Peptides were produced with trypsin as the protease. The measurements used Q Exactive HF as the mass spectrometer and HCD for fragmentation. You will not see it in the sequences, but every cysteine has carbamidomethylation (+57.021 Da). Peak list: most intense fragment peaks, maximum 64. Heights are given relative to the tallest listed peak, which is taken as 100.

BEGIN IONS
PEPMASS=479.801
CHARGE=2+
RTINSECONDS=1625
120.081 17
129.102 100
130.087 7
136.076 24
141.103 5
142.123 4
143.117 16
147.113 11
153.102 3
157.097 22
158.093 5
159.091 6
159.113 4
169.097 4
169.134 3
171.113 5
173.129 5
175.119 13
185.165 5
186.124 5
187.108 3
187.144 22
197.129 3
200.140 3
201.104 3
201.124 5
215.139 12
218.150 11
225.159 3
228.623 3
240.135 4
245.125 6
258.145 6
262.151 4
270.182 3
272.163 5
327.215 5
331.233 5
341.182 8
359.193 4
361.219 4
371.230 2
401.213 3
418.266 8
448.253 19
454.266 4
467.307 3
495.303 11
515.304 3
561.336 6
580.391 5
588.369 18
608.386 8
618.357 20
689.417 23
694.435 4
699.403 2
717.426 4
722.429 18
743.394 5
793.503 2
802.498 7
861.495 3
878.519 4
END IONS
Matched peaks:
147.113 y1
218.150 y2
331.233 y3
418.266 y4
588.369 y6
689.417 y7
802.498 y8
157.097 b2
270.182 b3
371.230 b4
130.087 y1-NH3
200.140 y2-H2O
201.124 y2-NH3
129.102 a2
240.135 internal GIS-H2O
258.145 internal GIS
359.193 internal TGIS
Putative IDs:
1. GVITGISIAK (secure, 99%)
Molecular formula: C43H79N11O13
Calculated mass: 957.5859 Da